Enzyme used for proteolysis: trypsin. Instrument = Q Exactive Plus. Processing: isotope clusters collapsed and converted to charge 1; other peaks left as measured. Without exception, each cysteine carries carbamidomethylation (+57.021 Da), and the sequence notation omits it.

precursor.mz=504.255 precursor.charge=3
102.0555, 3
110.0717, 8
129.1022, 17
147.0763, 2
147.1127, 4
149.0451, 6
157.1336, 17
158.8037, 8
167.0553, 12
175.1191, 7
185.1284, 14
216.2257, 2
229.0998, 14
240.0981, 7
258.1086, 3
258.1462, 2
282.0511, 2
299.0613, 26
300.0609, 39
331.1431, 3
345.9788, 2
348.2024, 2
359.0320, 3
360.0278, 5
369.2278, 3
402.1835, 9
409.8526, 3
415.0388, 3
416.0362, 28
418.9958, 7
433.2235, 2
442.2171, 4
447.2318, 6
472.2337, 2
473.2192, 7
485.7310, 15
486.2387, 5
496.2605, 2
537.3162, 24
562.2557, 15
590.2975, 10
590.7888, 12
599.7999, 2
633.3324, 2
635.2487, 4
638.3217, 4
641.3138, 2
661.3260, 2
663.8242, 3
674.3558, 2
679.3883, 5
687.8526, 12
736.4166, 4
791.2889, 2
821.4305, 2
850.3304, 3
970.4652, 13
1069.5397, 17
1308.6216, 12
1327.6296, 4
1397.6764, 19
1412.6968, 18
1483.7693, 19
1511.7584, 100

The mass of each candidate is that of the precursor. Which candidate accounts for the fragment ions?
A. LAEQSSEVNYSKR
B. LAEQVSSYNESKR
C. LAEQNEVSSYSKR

LAEQVSSYNESKR, choice B. Matched b and y ion counts: 5 for A, 9 for B and 5 for C.

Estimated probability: 99%
Interpreted peaks: 102.06: imm(E), 157.13: a2, 175.12: y1, 185.13: b2, 442.22: y7 2+, 485.73: y8 2+, 590.30: y10-H2O 2+, 590.79: y10-NH3 2+, 633.33: y5, 663.82: y11 2+, 970.47: y8, 1069.54: y9, 1308.62: y11-H2O, 1397.68: y12